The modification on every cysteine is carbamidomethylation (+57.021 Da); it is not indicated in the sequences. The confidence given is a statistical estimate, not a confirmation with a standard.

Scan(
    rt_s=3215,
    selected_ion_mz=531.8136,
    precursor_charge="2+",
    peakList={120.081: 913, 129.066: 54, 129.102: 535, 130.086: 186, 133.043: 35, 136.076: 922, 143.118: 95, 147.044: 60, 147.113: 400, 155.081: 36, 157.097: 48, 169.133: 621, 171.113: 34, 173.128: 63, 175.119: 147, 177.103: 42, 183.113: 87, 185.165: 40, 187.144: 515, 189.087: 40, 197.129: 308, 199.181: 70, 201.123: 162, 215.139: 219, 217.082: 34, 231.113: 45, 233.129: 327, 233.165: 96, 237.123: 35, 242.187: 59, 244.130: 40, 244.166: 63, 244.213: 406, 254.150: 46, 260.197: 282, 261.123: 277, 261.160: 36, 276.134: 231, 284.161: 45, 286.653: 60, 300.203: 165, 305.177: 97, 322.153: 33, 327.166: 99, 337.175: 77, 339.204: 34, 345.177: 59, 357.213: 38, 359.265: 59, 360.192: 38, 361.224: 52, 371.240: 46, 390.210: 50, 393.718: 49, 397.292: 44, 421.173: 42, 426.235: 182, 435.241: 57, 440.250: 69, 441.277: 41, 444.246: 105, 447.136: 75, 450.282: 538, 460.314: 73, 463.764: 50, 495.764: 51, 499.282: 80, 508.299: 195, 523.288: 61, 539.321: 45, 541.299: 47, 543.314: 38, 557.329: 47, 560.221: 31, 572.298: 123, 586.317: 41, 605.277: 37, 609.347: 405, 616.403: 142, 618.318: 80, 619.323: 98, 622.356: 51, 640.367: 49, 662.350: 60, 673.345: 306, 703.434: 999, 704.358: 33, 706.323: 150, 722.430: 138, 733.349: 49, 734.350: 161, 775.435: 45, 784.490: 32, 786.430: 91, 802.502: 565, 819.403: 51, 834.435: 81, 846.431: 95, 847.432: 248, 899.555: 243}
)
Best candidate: YPVSGVTVLK (near certain, 99%)
Chemical formula: C50H83N11O14
Calculated monoisotopic mass: 1061.6121 Da
Precursor mass error: +0.5 ppm
Intensity explained: 41%
Bond coverage: 8 of 9
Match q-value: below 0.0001
Protein: T-complex protein 1 subunit alpha (EHI_155220, C4LW75)
Residues: 192-201
Organism: Entamoeba histolytica
What each peak is: 147.113 is y1; 260.197 is y2; 359.265 is y3; 460.314 is y4; 616.403 is y6; 703.434 is y7; 802.502 is y8; 899.555 is y9; 450.282 is y9 2+; 261.123 is b2; 360.192 is b3; 704.358 is b7; 129.102 is y1-H2O; 130.086 is y1-NH3; 242.187 is y2-H2O; 784.490 is y8-H2O; 441.277 is y9-H2O 2+; 233.129 is a2; 244.130 is int VSG; 284.161 is int PVS; 345.177 is int SGVT; 357.213 is int GVTV; 440.250 is int PVSGV; 541.299 is int PVSGVT; 136.076 is immonium Y
Further peaks fit a co-eluting peptide: TLLDIDNTR (2+), giving 175.119 is y1; 215.139 is b2; 390.210 is y3; 618.318 is y5; 733.349 is y6; 846.431 is y7

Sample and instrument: Taxonomy: Entamoeba histolytica HM-1:IMSS. Recorded for this sample: strain: HM-1:IMSS; material: trophozoites; genotype: HA-EhRacM overexpression; treatment: DSP crosslinking; medium: BIS medium; extract: anti-HA co-immunoprecipitation eluate. Digestion: trypsin. Instrument = Orbitrap Fusion Lumos.